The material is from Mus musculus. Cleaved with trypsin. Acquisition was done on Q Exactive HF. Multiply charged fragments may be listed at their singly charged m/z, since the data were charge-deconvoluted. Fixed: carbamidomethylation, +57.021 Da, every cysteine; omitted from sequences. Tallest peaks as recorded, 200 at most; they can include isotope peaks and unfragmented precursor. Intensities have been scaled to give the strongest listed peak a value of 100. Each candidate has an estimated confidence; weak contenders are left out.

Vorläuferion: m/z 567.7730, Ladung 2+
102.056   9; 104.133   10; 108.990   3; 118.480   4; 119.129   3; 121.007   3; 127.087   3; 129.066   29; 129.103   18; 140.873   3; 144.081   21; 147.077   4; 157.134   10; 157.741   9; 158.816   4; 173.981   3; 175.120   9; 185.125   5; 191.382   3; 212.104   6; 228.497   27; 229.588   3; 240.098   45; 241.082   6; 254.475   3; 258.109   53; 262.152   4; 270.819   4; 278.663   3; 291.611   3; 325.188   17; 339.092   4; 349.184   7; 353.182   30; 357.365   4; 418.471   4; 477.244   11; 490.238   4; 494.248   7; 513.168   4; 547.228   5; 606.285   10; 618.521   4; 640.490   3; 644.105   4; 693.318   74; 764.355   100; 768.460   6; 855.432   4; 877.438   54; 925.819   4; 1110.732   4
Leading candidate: EQIASEQSSR
Estimated probability: 99%
Modifications: none
Calculated mass: 1133.5313 Da
Error: +0.1 ppm
Matched intensity: 62%
Bond coverage: 8 of 9
From protein: Saccharopine dehydrogenase-like oxidoreductase (Sccpdh, Q8R127)
Taxon: Mus musculus
Neutral mass: 1133.531 Da
Marked peaks: a1 at 102.06, y1 at 175.12, b2-18 at 240.10, b2-17 at 241.08, b2 at 258.11, y2 at 262.15, y3 at 349.18, b3-18 at 353.18, y4 at 477.24, y9-18^2 at 494.25, y5 at 606.29, y6 at 693.32, y7 at 764.36, y8 at 877.44